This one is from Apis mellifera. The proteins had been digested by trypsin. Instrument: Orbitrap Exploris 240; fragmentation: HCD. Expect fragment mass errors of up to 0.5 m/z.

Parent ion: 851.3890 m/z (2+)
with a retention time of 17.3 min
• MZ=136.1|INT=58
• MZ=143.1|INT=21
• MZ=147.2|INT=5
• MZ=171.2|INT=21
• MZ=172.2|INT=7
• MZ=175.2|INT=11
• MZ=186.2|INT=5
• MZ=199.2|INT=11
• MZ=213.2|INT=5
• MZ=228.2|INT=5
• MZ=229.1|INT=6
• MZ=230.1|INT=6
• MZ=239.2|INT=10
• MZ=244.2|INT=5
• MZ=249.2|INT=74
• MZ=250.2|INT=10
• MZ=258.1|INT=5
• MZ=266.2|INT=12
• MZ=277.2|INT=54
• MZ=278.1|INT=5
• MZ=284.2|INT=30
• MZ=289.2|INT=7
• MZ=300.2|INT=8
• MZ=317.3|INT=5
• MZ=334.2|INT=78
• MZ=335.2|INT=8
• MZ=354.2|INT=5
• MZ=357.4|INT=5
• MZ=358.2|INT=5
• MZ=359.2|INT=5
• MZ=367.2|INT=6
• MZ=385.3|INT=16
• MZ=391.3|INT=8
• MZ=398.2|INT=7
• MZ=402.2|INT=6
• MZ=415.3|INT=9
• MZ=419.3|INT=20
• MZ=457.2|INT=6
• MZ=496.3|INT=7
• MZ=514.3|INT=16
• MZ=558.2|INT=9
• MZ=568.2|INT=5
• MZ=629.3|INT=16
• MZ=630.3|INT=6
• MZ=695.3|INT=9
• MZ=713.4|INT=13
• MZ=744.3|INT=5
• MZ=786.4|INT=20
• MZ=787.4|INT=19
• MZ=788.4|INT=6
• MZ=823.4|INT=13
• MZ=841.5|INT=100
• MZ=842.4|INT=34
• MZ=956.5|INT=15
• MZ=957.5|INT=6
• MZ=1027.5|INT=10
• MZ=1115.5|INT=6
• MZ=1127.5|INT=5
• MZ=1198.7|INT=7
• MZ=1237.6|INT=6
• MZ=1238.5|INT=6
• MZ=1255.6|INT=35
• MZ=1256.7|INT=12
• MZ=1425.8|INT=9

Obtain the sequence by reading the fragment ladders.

The precursor is at m/z 851.3890, its charge is 2+, and its neutral mass is 1700.763 Da.

The y series goes from the C-terminus, and its starting value is water plus a proton (19.018):
y1 147.2: +128.2 = K/Q
y2 284.2: +137.0 = H
y3 385.3: +101.1 = T
y4 514.3: +129.0 = E
y5 629.3: +115.0 = D
y6 744.3: +115.0 = D
y7 841.5: +97.2 = P
y8 956.5: +115.0 = D
y9 1027.5: +71.0 = A
y11 1198.7: +171.2 = a gap that could be G + N
y12 1255.6: +56.9 = G
y14 1425.8: +170.2 = a gap that could be A + V, or G + L/I
Interval from the last y ion to the full peptide (MH+): 276.0 = a gap that could be E + F, or E + M(+15.99), or L/I + Y

Starting from a proton (1.007), the b series reads from the N-terminus:
b2 277.2: +276.2 = a gap that could be E + F, or E + M(+15.99), or L/I + Y
b3 334.2: +57.0 = G

b 334.2 plus y 1255.6 differs from the neutral mass plus two protons by 113.0 = L/I

The steps fix [gap 276.2]GLG[gap 171.2]ADPDDETH(K/Q), where a mass stands for residues that they leave open. L = Leu or Ile.

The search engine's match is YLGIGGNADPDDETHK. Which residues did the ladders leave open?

YL weighs 276.147, for the gap of 276.2.
GN weighs 171.064, for the gap of 171.2.
Its calculated mass is 1700.764 Da, and the precursor gives 1700.763.

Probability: 99%
Fragment ions: 147.2: y1, 249.2: a2, 266.2: y2-H2O, 277.2: b2, 284.2: y2, 334.2: b3, 367.2: y3-H2O, 385.3: y3, 419.3: a4, 496.3: y4-H2O, 514.3: y4, 629.3: y5, 630.3: y5 13C, 713.4: y14 2+, 744.3: y6, 823.4: y7-H2O, 841.5: y7, 956.5: y8, 957.5: y8 13C, 1027.5: y9, 1198.7: y11, 1237.6: y12-H2O, 1255.6: y12, 1256.7: y12 13C, 1425.8: y14